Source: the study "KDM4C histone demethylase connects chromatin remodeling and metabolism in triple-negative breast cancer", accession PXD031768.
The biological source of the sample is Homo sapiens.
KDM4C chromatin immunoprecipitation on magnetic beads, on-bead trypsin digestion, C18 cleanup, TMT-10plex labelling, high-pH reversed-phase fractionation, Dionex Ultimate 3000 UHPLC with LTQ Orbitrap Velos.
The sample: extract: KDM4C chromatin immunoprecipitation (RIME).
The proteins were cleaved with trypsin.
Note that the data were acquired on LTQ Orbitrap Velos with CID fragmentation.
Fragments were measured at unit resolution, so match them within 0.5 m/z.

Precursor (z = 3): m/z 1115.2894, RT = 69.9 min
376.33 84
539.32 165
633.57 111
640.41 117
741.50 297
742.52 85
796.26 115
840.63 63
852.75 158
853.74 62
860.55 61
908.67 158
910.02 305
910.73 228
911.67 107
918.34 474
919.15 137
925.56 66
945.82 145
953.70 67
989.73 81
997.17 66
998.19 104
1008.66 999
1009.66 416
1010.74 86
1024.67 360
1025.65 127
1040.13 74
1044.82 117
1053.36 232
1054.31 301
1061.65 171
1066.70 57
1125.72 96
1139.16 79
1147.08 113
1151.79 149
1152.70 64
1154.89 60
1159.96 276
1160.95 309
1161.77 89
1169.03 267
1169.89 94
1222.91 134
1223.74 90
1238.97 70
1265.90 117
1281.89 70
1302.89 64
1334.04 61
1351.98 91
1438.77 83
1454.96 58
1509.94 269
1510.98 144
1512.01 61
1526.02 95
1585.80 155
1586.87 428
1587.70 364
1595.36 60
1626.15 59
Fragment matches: y1 (376.33); y2 (539.32); y3 (640.41); y4 (741.50); y5 (840.63); y7 (1008.66); y9 (1222.91); y10 (1351.98); y11 (1438.77); y12 (1509.94); y17++ (1040.13); y20++ (1334.04); b6 (908.67); b7 (1265.90); b7++ (633.57); b12++ (918.34); b13++ (953.70); b14++ (997.17); b15++ (1061.65); b17++ (1169.03); b17-H2O++ (1159.96); y4 M+1 (742.52); y7 M+1 (1009.66); y9 M+1 (1223.74); y12 M+1 (1510.98)
Best hit: [+229.1629]-TFTVTEK[+229.1629]P[+15.9949]EVIDASELTPAVTTYK[+229.1629]
ID confidence: 0.50
Also possible: [+229.1629]-TFTVTEK[+229.1629]PEVIDASELTP[+15.9949]AVTTYK[+229.1629] [0.20]; something unlisted [0.30]